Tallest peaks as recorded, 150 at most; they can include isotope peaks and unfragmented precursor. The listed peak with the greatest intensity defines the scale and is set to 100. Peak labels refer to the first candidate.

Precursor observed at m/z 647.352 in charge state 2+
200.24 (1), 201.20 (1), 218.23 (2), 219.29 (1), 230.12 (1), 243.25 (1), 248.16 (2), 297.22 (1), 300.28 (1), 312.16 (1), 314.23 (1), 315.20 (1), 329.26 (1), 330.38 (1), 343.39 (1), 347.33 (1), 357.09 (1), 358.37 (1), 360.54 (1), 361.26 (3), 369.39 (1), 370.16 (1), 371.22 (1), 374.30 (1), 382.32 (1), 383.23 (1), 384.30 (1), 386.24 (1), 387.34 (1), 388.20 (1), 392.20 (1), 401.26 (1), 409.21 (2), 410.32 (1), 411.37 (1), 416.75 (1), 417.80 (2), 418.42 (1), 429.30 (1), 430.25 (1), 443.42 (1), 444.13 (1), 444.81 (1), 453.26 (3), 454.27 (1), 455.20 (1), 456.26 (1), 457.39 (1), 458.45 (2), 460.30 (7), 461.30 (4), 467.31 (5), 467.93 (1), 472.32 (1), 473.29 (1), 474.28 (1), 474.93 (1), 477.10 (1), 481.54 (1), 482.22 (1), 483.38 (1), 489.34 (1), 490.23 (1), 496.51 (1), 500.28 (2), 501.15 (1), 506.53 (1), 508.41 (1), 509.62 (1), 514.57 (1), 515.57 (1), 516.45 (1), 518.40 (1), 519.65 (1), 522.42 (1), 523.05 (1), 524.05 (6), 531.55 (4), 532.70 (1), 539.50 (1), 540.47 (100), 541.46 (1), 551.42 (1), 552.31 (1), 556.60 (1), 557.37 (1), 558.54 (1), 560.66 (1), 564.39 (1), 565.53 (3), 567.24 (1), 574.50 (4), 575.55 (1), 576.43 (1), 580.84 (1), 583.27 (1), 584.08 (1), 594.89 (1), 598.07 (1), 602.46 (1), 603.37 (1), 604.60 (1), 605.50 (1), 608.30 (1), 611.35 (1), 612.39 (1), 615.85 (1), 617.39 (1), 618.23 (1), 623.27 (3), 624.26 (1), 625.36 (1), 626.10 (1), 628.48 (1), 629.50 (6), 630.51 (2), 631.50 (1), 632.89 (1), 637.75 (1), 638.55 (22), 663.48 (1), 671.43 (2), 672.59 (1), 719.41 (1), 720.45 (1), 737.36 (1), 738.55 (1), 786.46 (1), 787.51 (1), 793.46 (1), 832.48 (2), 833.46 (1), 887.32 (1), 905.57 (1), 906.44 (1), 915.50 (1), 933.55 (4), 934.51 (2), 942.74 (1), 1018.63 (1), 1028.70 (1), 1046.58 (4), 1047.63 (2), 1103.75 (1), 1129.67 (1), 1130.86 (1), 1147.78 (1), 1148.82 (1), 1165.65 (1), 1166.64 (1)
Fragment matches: y2 248.16 | y3 361.26 | y4 460.30 | y6 671.43 | y9²⁺ 540.47 | b5 623.27 | b7²⁺ 417.80 | b8 933.55 | b8²⁺ 467.31 | b9 1046.58 | b10²⁺ 574.50 | prec-H2O²⁺ 638.55 | b5 isotope 624.26 | y6 isotope 672.59 | b8 isotope 934.51 | b9 isotope 1047.63
Sequences that fit: {"VDHRDNPVLTK": "99%"}
Formula: C55H92N18O18 | Monoisotopic mass: 1292.6837 Da | Bonds covered: 6 of 10 | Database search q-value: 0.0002

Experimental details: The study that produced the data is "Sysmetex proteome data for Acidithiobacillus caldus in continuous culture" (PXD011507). The sample comes from Acidithiobacillus caldus. Sample conditions: strain: DSM 8584; genome: GCF_000175575.2; setting: axenic continuous culture, 38 °C; medium: Mackintosh basal salt medium with 5 mM potassium tetrathionate, pH 2.0. The digesting enzyme was trypsin. Peptides were fragmented with CID and the spectra were recorded on LTQ Orbitrap Elite. Fragment m/z values are accurate only to about 0.5.